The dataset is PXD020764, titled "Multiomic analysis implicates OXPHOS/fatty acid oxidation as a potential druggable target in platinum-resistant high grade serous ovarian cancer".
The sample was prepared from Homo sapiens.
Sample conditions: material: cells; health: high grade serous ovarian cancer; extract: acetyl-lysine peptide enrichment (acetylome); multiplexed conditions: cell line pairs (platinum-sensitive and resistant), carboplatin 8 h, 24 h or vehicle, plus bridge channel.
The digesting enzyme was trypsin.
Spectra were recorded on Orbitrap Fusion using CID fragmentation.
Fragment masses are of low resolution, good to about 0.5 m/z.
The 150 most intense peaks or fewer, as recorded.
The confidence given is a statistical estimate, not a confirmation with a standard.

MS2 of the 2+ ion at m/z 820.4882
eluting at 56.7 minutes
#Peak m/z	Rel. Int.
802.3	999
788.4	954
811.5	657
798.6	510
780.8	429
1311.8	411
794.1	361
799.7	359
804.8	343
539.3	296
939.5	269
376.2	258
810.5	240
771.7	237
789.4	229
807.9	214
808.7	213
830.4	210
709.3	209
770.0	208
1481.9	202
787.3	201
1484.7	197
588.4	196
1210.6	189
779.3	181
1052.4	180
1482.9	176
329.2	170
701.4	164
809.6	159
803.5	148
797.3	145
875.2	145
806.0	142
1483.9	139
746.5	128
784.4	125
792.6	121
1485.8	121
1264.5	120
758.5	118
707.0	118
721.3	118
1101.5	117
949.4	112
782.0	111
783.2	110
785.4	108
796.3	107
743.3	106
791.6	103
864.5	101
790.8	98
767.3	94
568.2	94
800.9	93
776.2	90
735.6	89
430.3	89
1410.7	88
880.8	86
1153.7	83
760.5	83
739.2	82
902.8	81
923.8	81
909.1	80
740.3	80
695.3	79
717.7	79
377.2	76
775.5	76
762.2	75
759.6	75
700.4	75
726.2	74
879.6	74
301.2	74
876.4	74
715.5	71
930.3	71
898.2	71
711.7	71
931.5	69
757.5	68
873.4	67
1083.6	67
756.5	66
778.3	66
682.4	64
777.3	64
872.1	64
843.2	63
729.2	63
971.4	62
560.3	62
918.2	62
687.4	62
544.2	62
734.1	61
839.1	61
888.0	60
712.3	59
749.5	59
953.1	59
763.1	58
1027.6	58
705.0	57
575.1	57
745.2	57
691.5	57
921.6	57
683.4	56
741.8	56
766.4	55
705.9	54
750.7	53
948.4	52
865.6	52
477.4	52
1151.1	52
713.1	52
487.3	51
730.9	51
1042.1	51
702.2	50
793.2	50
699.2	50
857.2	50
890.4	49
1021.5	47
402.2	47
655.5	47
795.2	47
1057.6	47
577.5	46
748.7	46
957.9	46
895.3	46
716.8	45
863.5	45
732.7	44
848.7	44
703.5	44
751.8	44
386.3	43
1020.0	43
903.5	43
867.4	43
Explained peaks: 301.2 a1 | 329.2 b1 | 376.2 y1 | 377.2 y1 13C | 402.2 a2 | 430.3 b2 | 487.3 b3 | 539.3 y2 | 560.3 a4 | 588.4 b4 | 701.4 b5 | 702.2 b5 13C | 709.3 y3 | 810.5 y4 | 811.5 precursor-H2O++ | 830.4 b6 | 931.5 b7 | 939.5 y5 | 1052.4 y6 | 1083.6 b8-H2O | 1101.5 b8 | 1153.7 y7 | 1210.6 y8 | 1264.5 b9 | 1311.8 y9
Proposed sequence: (tmt)-VTGTLETK(ac)YK(tmt)
Probability: 99%
Chemical formula: C69[13C]8H128N14[15N]2O22; Theoretical neutral mass: 1638.9598 Da; Precursor mass error: +1.2 ppm; Share of listed intensity explained: 24%; Backbone bonds with an ion: 9 of 9; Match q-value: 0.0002; Protein: Non-selective voltage-gated ion channel VDAC2 (VDAC2, P45880); Residues: 65-74; Species: Homo sapiens; Neutral mass: 1638.962 Da